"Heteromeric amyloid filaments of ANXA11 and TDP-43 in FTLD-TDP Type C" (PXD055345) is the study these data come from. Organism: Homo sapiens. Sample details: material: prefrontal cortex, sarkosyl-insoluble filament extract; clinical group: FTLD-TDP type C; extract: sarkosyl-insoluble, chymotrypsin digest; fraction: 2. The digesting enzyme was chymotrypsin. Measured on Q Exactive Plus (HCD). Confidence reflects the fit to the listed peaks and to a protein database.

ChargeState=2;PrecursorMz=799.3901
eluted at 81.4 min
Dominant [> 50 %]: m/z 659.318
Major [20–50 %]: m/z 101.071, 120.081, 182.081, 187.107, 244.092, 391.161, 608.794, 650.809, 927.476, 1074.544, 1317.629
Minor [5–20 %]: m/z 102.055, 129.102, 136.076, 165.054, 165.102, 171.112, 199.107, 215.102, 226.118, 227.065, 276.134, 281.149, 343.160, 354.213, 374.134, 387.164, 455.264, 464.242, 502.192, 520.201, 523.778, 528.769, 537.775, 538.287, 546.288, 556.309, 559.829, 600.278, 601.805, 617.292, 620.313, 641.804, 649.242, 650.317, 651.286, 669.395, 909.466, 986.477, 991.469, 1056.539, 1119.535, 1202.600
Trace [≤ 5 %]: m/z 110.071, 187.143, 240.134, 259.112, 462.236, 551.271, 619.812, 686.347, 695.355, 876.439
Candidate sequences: {"TPQKTLEEFQDVY": "99%"}
PTMs: none | Chemical formula: C72H108N16O25 | Monoisotopic mass: 1596.7672 Da | Precursor mass error: -0.9 ppm | Explained intensity: 74% | Backbone bonds with an ion: 9 of 12 | Observed mass: 1596.766 Da | Order not fixed by the main ion series: T1-P2, Q3-K4
Matched peaks:
b11²⁺ 659.318
imm F 120.081
b8 927.476
int(FQD) 391.161
int(QD) 244.092
y1 182.081
b9 1074.544
imm Q 101.071
b11 1317.629
int(DV-CO) 187.107
b11-NH3²⁺ 650.809
y2 281.149
int(FQ) 276.134
int(DV) 215.102
b10²⁺ 601.805
b11-H2O²⁺ 650.317
a2 171.112
imm Y 136.076
b9²⁺ 537.775
b6 669.395
b2 199.107
b4 455.264
b5 556.309
b10 1202.600
int(PQ) 226.118
int(QDV) 343.160
int(EFQD) 520.201
b8²⁺ 464.242
imm E 102.055
int(PQK) 354.213
b8-H2O 909.466
b9-H2O²⁺ 528.769
b9-H2O 1056.539